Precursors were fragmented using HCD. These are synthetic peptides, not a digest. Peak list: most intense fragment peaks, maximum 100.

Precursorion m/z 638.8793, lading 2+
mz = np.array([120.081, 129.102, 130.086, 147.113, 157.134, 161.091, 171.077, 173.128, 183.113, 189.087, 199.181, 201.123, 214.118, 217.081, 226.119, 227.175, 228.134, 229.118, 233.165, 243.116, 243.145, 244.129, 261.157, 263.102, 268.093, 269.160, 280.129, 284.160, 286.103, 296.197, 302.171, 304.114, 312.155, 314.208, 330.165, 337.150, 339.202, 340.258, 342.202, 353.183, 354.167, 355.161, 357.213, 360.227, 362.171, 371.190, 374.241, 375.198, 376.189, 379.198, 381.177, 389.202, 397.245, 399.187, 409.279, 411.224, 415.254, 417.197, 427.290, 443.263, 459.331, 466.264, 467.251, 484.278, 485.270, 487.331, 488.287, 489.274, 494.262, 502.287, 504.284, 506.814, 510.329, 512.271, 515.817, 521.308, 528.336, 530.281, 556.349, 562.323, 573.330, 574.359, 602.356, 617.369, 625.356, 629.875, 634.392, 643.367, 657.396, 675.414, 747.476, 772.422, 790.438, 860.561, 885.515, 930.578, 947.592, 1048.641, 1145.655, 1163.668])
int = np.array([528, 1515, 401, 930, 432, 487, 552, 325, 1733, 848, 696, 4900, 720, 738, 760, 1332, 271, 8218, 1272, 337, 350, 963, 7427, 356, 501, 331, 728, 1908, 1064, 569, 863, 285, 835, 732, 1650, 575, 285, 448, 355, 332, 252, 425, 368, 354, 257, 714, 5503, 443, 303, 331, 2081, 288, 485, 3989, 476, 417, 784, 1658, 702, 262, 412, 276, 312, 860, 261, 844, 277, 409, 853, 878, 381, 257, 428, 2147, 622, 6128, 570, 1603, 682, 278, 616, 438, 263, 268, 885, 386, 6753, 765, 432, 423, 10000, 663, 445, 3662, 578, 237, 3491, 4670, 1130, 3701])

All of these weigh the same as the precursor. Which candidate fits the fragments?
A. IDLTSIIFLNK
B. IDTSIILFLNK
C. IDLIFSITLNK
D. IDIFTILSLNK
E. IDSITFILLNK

Answer: B
Matched ions (b and y): 12 for A, 15 for B, 9 for C, 9 for D and 10 for E.

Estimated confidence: 99%
Identified fragments: 147.113 (y1), 261.157 (y2), 374.241 (y3), 521.308 (y4), 634.392 (y5), 747.476 (y6), 860.561 (y7), 947.592 (y8), 1048.641 (y9), 1163.668 (y10), 229.118 (b2), 330.165 (b3), 417.197 (b4), 530.281 (b5), 643.367 (b6), 129.102 (y1-H2O), 130.086 (y1-NH3), 243.145 (y2-H2O), 244.129 (y2-NH3), 357.213 (y3-NH3), 504.284 (y4-NH3), 617.369 (y5-NH3), 515.817 (y9-H2O++), 1145.655 (y10-H2O), 573.330 (y10-H2O++), 312.155 (b3-H2O), 399.187 (b4-H2O), 512.271 (b5-H2O), 625.356 (b6-H2O), 885.515 (b8-H2O), 201.123 (a2), 302.171 (a3), 389.202 (a4), 502.287 (a5), 629.875 (prec-H2O++), 161.091 (internal TS-CO), 171.077 (internal TS-H2O), 189.087 (internal TS), 199.181 (internal II-CO), 217.081 (internal DT), 227.175 (internal II), 228.134 (internal LN), 286.103 (internal DTS-H2O), 296.197 (internal SII-H2O), 304.114 (internal DTS), 314.208 (internal SII), 340.258 (internal IIL), 415.254 (internal TSII), 427.290 (internal SIIL), 487.331 (internal IILF), 488.287 (internal LFLN), 120.081 (F immonium)